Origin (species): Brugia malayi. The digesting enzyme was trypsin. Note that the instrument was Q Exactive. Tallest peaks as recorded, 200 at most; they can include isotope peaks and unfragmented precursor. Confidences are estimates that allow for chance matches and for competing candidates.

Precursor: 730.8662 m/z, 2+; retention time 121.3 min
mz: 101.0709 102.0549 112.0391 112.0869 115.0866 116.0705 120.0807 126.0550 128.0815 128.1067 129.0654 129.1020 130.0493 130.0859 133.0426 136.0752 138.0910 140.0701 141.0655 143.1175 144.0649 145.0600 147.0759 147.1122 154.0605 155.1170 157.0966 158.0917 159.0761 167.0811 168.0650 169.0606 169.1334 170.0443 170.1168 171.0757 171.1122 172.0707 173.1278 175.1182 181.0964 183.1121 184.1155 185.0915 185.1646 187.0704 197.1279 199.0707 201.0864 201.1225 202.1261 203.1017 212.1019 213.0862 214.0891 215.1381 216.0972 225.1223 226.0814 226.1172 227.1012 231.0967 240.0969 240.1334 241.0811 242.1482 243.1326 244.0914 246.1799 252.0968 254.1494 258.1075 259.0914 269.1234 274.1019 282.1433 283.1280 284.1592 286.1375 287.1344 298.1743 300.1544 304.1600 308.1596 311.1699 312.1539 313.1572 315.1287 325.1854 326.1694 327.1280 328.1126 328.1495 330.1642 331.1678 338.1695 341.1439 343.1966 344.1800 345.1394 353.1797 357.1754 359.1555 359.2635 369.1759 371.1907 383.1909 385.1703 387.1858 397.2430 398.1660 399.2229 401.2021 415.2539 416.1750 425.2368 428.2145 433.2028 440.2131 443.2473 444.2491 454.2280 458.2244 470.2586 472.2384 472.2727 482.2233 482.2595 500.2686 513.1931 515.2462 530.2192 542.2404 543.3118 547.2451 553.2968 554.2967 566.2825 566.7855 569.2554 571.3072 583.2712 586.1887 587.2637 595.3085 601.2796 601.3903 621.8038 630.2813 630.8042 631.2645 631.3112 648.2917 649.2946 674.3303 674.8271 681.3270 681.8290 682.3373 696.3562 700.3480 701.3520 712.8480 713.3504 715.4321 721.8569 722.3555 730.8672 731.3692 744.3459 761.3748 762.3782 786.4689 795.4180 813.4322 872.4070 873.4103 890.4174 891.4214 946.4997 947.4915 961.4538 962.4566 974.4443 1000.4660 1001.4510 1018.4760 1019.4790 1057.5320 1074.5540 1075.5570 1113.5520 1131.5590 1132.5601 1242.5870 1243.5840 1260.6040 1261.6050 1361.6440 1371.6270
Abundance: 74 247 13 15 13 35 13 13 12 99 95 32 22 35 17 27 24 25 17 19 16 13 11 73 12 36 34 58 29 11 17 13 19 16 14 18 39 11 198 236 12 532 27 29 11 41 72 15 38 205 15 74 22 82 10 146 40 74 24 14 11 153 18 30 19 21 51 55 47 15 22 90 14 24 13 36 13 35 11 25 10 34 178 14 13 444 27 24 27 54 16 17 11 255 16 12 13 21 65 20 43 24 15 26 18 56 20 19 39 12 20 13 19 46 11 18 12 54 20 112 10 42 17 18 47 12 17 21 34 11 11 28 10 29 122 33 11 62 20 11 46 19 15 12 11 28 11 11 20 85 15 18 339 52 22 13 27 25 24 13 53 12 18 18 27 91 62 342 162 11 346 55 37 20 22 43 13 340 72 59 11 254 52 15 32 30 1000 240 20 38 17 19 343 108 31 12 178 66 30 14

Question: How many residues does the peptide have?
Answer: Its length is 13 residues.

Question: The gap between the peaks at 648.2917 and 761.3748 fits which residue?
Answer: The step is 113.0831; leucine or isoleucine (L/I) has residue mass 113.0841 and matches it.

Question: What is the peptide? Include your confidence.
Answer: VTELGAELTNEER
Confidence in the match: near certain

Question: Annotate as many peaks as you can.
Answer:
175.12 → y1
304.16 → y2
433.20 → y3
547.25 → y4
648.29 → y5
761.37 → y6
890.42 → y7
961.45 → y8
1018.48 → y9
1131.56 → y10
566.28 → y10²⁺
1260.60 → y11
630.80 → y11²⁺
1361.64 → y12
681.33 → y12²⁺
201.12 → b2
330.16 → b3
443.25 → b4
500.27 → b5
571.31 → b6
700.35 → b7
813.43 → b8
158.09 → y1-NH3
287.13 → y2-NH3
416.18 → y3-NH3
530.22 → y4-NH3
630.28 → y5-H2O
631.26 → y5-NH3
744.35 → y6-NH3
872.41 → y7-H2O
1000.47 → y9-H2O
1001.45 → y9-NH3
1113.55 → y10-H2O
1242.59 → y11-H2O
621.80 → y11-H2O²⁺
183.11 → b2-H2O
312.15 → b3-H2O
425.24 → b4-H2O
482.26 → b5-H2O
553.30 → b6-H2O
795.42 → b8-H2O
173.13 → a2
415.25 → a4
472.27 → a5
543.31 → a6
721.86 → precursor-H2O²⁺
101.07 → internal-GA-CO
129.07 → internal-GA
143.12 → internal-LG-CO
171.11 → internal-LG
197.13 → internal-LT-H2O
201.09 → internal-AE
203.10 → internal-TE-CO
213.09 → internal-TE-H2O
215.14 → internal-LT
216.10 → internal-TN
225.12 → internal-EL-H2O
226.08 → internal-NE-H2O
231.10 → internal-TE
240.10 → internal-GAE-H2O
241.08 → internal-EE-H2O
242.15 → internal-LGA
243.13 → internal-EL
244.09 → internal-NE
258.11 → internal-GAE
259.09 → internal-EE
282.14 → internal-ELG-H2O
300.15 → internal-ELG
326.17 → internal-TEL-H2O
327.13 → internal-TNE-H2O
344.18 → internal-TEL
345.14 → internal-TNE
371.19 → internal-ELGA
401.20 → internal-TELG
458.22 → internal-ELTN
102.05 → immonium E
112.09 → immonium R-NH3
184.12 → b2-H2O iso1
202.13 → b2 iso1
214.09 → internal-TE-H2O iso1
313.16 → b3-H2O iso1
331.17 → b3 iso1
444.25 → b4 iso1
554.30 → b6-H2O iso1
566.79 → y10²⁺ iso1
631.31 → y11²⁺ iso1
649.29 → y5 iso1
681.83 → y12²⁺ iso1
701.35 → b7 iso1
722.36 → precursor-H2O²⁺ iso1
762.38 → y6 iso1
873.41 → y7-H2O iso1
891.42 → y7 iso1
962.46 → y8 iso1
1019.48 → y9 iso1
1132.56 → y10 iso1
1243.58 → y11-H2O iso1
1261.61 → y11 iso1

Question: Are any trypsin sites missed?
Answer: Zero missed sites.